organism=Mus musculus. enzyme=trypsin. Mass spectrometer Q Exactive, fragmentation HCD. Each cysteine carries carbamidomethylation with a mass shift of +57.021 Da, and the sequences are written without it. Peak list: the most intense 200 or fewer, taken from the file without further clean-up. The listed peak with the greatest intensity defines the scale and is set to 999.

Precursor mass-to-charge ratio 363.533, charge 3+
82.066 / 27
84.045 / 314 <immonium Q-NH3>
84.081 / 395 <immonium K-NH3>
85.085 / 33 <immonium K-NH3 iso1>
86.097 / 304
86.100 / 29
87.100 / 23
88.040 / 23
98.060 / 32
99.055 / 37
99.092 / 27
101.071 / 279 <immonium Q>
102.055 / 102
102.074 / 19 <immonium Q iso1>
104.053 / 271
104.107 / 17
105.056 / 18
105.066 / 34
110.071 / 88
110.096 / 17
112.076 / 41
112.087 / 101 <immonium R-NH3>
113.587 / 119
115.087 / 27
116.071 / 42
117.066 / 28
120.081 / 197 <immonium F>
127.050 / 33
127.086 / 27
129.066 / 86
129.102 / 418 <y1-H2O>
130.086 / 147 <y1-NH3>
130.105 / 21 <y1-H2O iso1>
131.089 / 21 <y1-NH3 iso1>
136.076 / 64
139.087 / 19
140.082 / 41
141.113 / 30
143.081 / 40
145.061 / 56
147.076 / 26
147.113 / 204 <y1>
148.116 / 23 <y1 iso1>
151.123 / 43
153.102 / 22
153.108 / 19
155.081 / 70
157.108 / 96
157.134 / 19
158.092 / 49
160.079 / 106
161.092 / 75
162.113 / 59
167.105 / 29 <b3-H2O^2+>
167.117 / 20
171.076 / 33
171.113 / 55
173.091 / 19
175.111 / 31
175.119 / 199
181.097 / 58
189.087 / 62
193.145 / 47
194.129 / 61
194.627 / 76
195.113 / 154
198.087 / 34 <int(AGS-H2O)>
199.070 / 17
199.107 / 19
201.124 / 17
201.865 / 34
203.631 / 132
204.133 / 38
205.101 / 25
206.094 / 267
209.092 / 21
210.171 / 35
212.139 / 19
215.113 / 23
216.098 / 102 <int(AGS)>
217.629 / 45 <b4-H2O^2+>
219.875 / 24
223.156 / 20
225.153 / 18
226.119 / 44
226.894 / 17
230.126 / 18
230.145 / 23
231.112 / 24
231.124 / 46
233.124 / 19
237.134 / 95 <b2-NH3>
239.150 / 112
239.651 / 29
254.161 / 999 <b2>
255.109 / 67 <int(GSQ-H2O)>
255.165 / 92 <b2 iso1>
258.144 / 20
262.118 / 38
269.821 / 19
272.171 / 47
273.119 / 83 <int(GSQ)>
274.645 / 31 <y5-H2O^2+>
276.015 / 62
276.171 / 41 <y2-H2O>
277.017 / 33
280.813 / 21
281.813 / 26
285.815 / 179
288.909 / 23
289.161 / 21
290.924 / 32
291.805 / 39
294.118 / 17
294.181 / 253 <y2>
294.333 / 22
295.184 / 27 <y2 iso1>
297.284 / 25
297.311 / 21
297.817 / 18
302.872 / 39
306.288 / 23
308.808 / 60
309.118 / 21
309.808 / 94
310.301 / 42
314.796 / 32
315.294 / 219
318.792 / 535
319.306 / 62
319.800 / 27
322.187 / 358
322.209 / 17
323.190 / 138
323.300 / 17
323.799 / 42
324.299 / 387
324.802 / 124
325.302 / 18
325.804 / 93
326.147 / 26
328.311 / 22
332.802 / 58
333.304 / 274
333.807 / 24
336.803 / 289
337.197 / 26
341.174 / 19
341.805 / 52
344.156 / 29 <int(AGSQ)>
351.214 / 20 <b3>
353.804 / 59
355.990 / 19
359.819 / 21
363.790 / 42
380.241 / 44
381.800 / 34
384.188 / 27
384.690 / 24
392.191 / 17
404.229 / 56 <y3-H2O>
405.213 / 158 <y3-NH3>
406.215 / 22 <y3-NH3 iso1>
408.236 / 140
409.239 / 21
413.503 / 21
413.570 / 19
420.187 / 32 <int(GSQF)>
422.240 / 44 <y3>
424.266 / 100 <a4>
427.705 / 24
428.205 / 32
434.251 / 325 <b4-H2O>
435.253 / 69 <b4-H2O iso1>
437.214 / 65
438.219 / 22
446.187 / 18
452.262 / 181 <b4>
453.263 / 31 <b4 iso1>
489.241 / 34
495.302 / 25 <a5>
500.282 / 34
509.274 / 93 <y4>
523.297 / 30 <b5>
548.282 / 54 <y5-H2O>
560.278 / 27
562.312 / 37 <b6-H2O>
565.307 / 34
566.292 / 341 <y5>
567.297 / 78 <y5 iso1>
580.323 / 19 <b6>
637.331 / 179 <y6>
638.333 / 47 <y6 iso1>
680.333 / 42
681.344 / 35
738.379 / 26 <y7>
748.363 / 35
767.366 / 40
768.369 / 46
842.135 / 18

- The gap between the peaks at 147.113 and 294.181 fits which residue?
  With a residue mass of 147.068, phenylalanine (F) matches the gap of 147.068.

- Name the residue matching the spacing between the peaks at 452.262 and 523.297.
  The gap comes to 71.035. The residue that fits is alanine (A), residue mass 71.037.

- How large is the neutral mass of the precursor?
  1087.577 Da = 3 × (m/z − 1.00728).

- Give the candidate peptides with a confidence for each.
  #1 RPPTAGSQFK [secure]

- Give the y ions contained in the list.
  y1, y2, y3, y4, y5, y6 and y7.